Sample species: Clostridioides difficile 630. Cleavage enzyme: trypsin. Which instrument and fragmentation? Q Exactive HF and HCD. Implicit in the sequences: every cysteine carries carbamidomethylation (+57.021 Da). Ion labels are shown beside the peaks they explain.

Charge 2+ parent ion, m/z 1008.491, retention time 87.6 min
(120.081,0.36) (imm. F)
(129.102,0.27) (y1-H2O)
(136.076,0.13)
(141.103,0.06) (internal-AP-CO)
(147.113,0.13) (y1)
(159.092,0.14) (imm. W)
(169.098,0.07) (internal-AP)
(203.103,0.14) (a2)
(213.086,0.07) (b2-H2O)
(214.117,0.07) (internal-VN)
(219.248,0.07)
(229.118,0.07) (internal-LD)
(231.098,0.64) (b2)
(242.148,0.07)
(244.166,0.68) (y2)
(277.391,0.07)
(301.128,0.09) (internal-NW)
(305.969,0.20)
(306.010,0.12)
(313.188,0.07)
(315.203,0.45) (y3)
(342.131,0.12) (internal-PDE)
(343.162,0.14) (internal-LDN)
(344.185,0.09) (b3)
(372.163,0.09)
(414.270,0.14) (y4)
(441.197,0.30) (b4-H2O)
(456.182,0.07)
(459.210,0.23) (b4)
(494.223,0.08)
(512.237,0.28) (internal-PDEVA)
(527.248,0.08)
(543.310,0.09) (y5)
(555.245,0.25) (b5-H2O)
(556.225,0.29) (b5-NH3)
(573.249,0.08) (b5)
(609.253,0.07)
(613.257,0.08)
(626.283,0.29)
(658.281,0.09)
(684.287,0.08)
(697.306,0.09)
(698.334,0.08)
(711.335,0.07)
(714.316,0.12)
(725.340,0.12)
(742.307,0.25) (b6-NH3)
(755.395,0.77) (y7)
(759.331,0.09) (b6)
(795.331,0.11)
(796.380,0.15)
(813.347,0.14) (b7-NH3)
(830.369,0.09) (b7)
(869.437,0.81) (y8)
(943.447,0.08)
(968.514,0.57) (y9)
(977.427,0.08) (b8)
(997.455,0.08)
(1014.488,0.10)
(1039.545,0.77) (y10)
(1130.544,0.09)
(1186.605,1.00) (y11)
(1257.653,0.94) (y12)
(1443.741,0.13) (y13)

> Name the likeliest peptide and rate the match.
TELDNWAFAVNPDEVAPK (prob. 99%)

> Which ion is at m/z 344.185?
m/z 344.185 corresponds to b3, i.e. the first 3 residues (TEL), charge 1+.